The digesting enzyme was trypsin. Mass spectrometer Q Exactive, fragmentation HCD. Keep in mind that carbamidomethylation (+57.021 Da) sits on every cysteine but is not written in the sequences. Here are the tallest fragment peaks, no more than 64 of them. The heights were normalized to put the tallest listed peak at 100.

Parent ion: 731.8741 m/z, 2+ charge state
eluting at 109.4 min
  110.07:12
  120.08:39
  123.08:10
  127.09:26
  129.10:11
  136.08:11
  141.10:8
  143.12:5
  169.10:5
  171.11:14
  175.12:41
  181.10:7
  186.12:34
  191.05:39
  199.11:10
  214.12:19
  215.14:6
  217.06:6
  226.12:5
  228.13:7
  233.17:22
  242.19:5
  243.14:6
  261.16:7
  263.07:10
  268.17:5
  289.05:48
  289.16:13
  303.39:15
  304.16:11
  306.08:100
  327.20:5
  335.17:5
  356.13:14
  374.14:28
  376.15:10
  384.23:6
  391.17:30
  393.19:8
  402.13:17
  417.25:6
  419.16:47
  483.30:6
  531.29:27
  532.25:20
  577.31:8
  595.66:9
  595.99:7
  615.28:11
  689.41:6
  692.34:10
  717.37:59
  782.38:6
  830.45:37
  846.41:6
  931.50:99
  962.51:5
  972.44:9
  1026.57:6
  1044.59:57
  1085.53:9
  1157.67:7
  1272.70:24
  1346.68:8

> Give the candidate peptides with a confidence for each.
[+43.0058]-M[+15.9949]DLLTLWNLER (90%)

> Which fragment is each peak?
{"y1": 175.12, "b1": 191.05, "LT internal": 215.14, "NL internal": 228.13, "LE internal": 243.14, "y2": 304.16, "b2": 306.08, "a3": 391.17, "y3": 417.25, "b3": 419.16, "y4": 531.29, "b4": 532.25, "b5-H2O": 615.28, "y5": 717.37, "y6": 830.45, "y7": 931.50, "y8-H2O": 1026.57, "y8": 1044.59, "y9": 1157.67, "y10": 1272.70}

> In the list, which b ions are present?
b1, b2, b3 and b4.

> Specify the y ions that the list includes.
y1, y2, y3, y4, y5, y6, y7, y8, y9 and y10.

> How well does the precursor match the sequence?
The expected m/z is 731.8716, making the error +3.4 ppm.

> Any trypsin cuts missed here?
There are none.